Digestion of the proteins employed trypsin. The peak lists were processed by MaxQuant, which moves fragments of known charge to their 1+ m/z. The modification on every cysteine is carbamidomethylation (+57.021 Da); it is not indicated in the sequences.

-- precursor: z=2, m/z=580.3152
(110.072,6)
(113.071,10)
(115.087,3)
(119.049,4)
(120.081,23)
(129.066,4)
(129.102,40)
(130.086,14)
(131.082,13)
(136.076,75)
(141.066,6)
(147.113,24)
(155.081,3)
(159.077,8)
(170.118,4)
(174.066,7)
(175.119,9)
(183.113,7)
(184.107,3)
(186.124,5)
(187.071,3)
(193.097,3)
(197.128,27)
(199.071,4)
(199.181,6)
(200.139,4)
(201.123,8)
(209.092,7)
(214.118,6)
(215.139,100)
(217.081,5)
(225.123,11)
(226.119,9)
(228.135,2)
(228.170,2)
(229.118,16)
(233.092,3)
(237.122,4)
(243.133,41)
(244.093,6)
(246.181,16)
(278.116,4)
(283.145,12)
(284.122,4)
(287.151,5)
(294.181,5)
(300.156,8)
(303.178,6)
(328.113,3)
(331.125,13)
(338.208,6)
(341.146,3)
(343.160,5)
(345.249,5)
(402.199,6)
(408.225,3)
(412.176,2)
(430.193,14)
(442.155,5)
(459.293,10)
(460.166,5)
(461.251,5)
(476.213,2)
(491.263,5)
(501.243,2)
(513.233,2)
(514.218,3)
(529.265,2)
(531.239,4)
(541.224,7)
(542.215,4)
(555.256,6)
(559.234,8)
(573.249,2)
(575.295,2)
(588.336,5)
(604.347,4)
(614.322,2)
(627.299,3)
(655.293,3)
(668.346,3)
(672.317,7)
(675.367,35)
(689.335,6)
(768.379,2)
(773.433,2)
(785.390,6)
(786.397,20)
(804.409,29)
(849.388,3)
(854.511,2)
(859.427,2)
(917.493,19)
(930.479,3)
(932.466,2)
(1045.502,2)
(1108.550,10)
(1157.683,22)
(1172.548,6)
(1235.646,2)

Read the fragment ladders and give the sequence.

In neutral form, the 2+ precursor at m/z 580.3152 has a mass of 1158.616 Da.

In the y series, reading runs from the C-terminus and begins at water plus a proton (19.018):
y1 147.113: +128.095 = K
y2 246.181: +99.068 = V
y3 345.249: +99.068 = V
y4 459.293: +114.044 = N
y5 588.336: +129.043 = E
y6 675.367: +87.031 = S
y7 804.409: +129.042 = E
y8 917.493: +113.084 = L/I
Difference between MH+ and the last y ion: 242.13 = maybe E + L/I, or K + N; order not shown

Result: [242.13 Da]LESENVVK, incomplete where a mass is shown. Any L could be I.

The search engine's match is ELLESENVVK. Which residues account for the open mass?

242.13: EL, 242.127 by calculation
The peptide's calculated mass is 1158.613 Da.

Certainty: secure
Peak labels: [(129.102, "y1-H2O"), (130.086, "y1-NH3"), (147.113, "y1"), (215.139, "a2"), (225.123, "b2-H2O"), (228.170, "y2-H2O"), (243.133, "b2"), (246.181, "y2"), (331.125, "int. SEN"), (338.208, "b3-H2O"), (343.160, "int. ENV"), (345.249, "y3"), (430.193, "int. SENV"), (459.293, "y4"), (460.166, "int. ESEN"), (588.336, "y5"), (675.367, "y6"), (786.397, "y7-H2O"), (804.409, "y7"), (917.493, "y8")]